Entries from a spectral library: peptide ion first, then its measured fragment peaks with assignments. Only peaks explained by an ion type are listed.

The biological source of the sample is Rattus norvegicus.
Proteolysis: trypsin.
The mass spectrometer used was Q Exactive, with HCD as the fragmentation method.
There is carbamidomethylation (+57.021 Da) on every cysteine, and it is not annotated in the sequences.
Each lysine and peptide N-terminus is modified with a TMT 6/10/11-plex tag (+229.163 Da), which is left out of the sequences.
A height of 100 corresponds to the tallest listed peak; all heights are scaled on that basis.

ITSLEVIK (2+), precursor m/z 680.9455
230.170 100 tag ion
243.133 3 internal-LE
315.259 28 a1+
343.254 19 b1+
376.276 57 y1+
416.307 3 a2+
444.304 10 b2+
489.361 16 y2+
531.335 10 b3+
588.429 14 y3+
616.421 3 a4+
644.417 5 b4+
717.470 15 y4+
773.461 33 b5+
830.555 3 y5+
872.528 22 b6+
917.587 3 y6+
985.610 9 b7+
1018.637 21 y7+
Est. probability: 0.99

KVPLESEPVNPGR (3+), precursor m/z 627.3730
112.087 7 immonium R-NH3
175.119 23 y1+
230.170 96 tag ion
294.218 53 b1++
312.166 36 y3-NH3+
320.181 8 y6++
329.192 25 y3+
343.751 78 b2++
443.235 9 y4+
448.819 40 b4++
513.338 40 b5++
556.858 27 b6++
587.425 37 b1+
621.378 100 b7++
621.701 9 precursor-NH3+++
639.355 97 y6+
669.906 36 b8++
686.496 20 b2+
719.437 21 b9++
776.459 8 b10++
855.430 40 y8+
966.465 9 y9-H2O+
984.474 33 y9+
1097.557 19 y10+
1194.609 71 y11+
1241.747 9 b7+
1293.673 9 y12+
Est. probability: 0.99